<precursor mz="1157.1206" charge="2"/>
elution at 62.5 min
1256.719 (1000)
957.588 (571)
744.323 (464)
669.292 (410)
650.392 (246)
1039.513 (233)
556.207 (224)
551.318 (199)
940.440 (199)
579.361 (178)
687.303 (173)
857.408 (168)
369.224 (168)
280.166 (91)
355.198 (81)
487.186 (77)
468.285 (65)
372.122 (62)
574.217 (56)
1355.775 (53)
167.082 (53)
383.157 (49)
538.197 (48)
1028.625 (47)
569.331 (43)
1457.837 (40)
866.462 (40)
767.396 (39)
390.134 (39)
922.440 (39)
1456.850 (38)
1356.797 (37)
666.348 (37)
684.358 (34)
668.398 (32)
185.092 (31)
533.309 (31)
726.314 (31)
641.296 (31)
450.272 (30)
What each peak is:
369.224: y(3) +PPR
579.361: y(5) +PL
650.392: y(6) +A
957.588: y(9) +PPL
1028.625: y(10) +A
1256.719: y(12) +PM
1355.775: y(13) +V
390.134: b(3) +[Acetyl]-MTD
487.186: b(4) +P
574.217: b(5) +S
687.303: b(6) +L
744.323: b(7) +G
857.408: b(8) +L
372.122: b(3)-H2O
556.207: b(5)-H2O
669.292: b(6)-H2O
726.314: b(7)-H2O
940.440: b(9)-H2O
1039.513: b(10)-H2O
167.082: int. PS-H2O
185.092: int. PS
355.198: int. PSLG
468.285: int. PSLGL
569.331: int. PSLGLT
Call: [Acetyl]-MTDPSLGLTVPMAPPLAPLPPR - 99%
Molecular formula: C105H173N25O29S2
Calculated monoisotopic mass: 2312.2272 Da
Protein match: Zinc finger protein 747 (ZNF747, Q9BV97)
Protein positions: 1-22
Protein's organism: Homo sapiens
Order not fixed by the main ion series: M1-D3, P11-M12, P14-L16, P18-L19, P20-R22

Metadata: The sample derives from Homo sapiens. Enzymatic digestion was performed using trypsin. Fragmented by HCD.